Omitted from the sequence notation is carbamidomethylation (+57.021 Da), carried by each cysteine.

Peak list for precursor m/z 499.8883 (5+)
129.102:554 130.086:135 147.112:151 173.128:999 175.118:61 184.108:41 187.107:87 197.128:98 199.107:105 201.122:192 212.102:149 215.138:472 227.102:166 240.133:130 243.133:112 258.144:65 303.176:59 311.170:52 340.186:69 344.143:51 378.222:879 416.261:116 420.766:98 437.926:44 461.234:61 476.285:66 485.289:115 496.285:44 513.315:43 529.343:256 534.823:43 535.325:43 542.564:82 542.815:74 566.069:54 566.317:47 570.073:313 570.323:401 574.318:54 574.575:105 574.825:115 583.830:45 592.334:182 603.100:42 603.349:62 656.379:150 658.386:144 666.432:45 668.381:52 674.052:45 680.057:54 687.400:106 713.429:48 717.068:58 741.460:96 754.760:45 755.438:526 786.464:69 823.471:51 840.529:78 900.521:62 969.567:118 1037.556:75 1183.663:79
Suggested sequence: SLEKENKELLKDVEVVRPLEK (99%)
Modifications: none
Chemical formula: C110H191N29O36
Mass error: +1.8 ppm
Backbone bonds with an ion: 10 of 20
Protein match: Nestin (NES, P48681)
Residues: 588-608
Neutral mass: 2494.405 Da
Ions assigned:
147.112 y1+
741.460 y6+
840.529 y7+
420.766 y7++
969.567 y8+
485.289 y8++
534.823 y9++
1183.663 y10+
592.334 y10++
656.379 y11++
437.926 y11+++
513.315 y13+++
680.057 y17+++
201.122 b2+
129.102 y1-H2O+
130.086 y1-NH3+
258.144 y2-H2O+
476.285 y8-H2O++
583.830 b10-H2O++
173.128 a2+
496.285 p-H2O^5
340.186 int. PLE
344.143 int. DVE
535.325 y9++ isotope

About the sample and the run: The sample material stems from Homo sapiens. Recorded for this sample: clinical group: histologically normal; time: fetal; material: heart; extract: basic reversed-phase peptide fractionation; method: basic reversed-phase fractionation, LTQ Orbitrap Elite; fraction: 17. The digesting enzyme was trypsin. Ion dissociation was performed by HCD.